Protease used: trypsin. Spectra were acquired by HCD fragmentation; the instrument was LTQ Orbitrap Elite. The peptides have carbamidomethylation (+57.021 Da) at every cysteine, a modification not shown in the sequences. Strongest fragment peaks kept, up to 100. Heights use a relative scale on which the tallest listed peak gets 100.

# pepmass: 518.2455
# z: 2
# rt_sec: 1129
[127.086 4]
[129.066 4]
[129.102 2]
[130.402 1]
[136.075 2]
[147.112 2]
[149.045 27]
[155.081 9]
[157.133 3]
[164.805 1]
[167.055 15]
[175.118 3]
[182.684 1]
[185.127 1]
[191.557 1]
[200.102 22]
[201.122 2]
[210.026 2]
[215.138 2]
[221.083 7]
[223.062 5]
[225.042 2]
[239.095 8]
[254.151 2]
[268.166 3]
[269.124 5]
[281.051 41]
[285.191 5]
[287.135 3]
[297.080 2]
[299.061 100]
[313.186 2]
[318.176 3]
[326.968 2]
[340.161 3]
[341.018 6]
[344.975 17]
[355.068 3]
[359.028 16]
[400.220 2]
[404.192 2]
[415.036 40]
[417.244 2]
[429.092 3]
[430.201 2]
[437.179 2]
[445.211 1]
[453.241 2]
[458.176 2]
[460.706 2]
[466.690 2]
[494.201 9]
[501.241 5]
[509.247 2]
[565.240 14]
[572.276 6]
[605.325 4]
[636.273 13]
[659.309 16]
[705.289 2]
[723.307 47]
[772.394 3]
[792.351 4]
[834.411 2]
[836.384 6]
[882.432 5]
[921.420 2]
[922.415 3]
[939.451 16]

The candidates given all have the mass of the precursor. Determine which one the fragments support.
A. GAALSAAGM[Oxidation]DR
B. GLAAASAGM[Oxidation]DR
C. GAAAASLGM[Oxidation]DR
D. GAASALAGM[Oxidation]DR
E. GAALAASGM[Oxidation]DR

Candidate A: GAALSAAGM[Oxidation]DR.

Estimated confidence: 0.99
Peak annotations:
129.066,b2
175.118,y1
200.102,b3
285.191,a4
287.135,internal SAAG
313.186,b4
400.220,b5
430.201,y4-CH4SO
437.179,y3
445.211,y9-H2O++
453.241,b6-H2O
494.201,y4
501.241,y5-CH4SO
509.247,precursor-H2O++
565.240,y5
572.276,y6-CH4SO
636.273,y6
659.309,y7-CH4SO
705.289,y7-H2O
723.307,y7
772.394,y8-CH4SO
836.384,y8